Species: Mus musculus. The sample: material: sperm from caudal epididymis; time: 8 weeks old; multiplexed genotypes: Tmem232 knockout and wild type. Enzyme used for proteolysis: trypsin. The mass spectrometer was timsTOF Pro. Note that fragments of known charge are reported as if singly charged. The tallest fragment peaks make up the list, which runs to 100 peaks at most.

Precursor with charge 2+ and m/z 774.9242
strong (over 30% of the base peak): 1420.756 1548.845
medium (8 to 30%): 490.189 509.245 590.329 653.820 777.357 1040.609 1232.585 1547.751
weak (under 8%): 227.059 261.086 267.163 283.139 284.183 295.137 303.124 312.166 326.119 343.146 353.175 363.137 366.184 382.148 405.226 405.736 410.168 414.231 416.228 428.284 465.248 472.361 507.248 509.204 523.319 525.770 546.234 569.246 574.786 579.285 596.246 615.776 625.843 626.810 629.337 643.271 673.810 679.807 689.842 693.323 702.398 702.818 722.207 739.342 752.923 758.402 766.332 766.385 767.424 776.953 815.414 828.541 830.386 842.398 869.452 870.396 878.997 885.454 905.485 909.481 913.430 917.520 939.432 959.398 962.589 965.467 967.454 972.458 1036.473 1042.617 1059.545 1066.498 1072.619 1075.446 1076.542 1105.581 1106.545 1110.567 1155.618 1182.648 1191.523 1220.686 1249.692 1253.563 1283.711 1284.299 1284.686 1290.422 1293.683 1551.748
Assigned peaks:
828.541 → y8
1040.609 → y10
1155.618 → y11
1283.711 → y12
1420.756 → y13
509.245 → b4
1105.581 → b10
1548.845 → parent
Candidate sequences:
- KHQDPDSLIAGVIR - 90%
Modified residues: none
Formula: C67H113N21O21
Monoisotopic mass: 1547.8420 Da
Mass error: -5.3 ppm
Cleavages seen: 6 of 13
Measured neutral mass: 1547.834 Da
Order taken from the database: P5-D6, S7-A10, G11-R14